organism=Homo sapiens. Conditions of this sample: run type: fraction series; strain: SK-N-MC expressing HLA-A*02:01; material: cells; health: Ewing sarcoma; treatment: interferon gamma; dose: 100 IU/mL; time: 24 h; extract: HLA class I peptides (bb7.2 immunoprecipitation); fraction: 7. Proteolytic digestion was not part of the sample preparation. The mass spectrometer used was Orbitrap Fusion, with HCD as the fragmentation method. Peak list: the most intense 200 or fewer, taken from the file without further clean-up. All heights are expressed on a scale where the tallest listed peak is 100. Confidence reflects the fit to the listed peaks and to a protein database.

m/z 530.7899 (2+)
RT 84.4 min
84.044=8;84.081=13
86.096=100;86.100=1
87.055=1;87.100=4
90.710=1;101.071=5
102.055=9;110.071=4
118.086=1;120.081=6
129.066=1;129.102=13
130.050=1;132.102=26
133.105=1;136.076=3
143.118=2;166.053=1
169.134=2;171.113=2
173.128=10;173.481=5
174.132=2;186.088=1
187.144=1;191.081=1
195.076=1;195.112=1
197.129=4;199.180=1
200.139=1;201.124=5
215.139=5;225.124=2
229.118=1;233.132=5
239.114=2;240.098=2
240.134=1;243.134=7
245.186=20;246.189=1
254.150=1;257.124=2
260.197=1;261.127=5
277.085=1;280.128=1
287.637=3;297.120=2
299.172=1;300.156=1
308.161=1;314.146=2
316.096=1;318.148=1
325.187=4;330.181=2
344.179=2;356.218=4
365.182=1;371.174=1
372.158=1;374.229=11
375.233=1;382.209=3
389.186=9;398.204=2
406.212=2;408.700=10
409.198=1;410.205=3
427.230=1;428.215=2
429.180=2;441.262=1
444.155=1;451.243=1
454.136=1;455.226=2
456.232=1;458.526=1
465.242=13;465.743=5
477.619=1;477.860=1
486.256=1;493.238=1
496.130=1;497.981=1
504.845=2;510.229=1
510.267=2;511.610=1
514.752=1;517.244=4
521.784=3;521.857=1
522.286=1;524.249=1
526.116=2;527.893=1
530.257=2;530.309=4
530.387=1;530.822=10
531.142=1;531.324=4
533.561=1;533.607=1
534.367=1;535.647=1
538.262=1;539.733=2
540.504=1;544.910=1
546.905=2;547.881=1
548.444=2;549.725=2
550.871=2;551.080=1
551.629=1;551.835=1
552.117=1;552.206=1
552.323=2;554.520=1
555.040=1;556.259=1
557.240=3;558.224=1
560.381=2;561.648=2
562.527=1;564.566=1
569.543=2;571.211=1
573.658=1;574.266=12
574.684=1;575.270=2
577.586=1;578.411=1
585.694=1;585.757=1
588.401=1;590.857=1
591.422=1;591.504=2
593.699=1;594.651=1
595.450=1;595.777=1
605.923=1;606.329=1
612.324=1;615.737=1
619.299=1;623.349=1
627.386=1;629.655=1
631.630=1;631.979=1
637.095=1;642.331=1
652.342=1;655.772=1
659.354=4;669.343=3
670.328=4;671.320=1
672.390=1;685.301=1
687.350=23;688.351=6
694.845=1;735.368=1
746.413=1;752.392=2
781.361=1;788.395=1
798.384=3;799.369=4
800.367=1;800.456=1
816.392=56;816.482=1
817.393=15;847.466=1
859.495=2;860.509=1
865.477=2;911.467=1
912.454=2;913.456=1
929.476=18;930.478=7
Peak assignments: 132.102 y1 +L, 245.186 y2 +L, 374.229 y3 +E, 672.390 y6 +QGI, 800.456 y7 +Q, 261.127 b2 +M[+15.9949]L, 389.186 b3 +Q, 517.244 b4 +Q, 574.266 b5 +G, 687.350 b6 +I, 816.392 b7 +E, 929.476 b8 +L, 356.218 y3-H2O, 197.129 b2-CH4SO, 325.187 b3-CH4SO, 371.174 b3-H2O, 372.158 b3-NH3, 510.267 b5-CH4SO, 556.259 b5-H2O, 557.240 b5-NH3, 623.349 b6-CH4SO, 669.343 b6-H2O, 670.328 b6-NH3, 752.392 b7-CH4SO, 798.384 b7-H2O, 799.369 b7-NH3, 865.477 b8-CH4SO, 911.467 b8-H2O, 912.454 b8-NH3, 233.132 a2, 659.354 a6, 788.395 a7, 521.784 p-H2O++, 143.118 internal-GI-CO, 171.113 internal-GI, 186.088 internal-QG, 215.139 internal-IE-CO, 225.124 internal-IE-H2O, 243.134 internal-IE, 257.124 internal-QQ, 299.172 internal-QGI, 300.156 internal-GIE, 314.146 internal-QQG, 427.230 internal-LQQG, 428.215 internal-QGIE, 84.044 imm E-H2O, 86.096 imm L/I, 101.071 imm Q, 102.055 imm E, 87.100 imm L/I isotope, 133.105 y1 isotope, 246.189 y2 isotope, 375.233 y3 isotope, 522.286 p-H2O++ isotope, 575.270 b5 isotope, 688.351 b6 isotope, 800.367 b7-NH3 isotope, 817.393 b7 isotope, 913.456 b8-NH3 isotope, 930.478 b8 isotope
Suggested sequence: M[+15.9949]LQQGIELL 0.99
Mods: oxidation on M1; Formula: C46H81N11O15S; Calculated monoisotopic mass: 1059.5634 Da; Share of listed intensity explained: 62%; Bonds covered: 7 of 8; Protein: ER membrane protein complex subunit 3 (EMC3, Q9P0I2); Location: 151-159; Neutral mass: 1059.565 Da; Order not fixed by the main ion series: M1-L2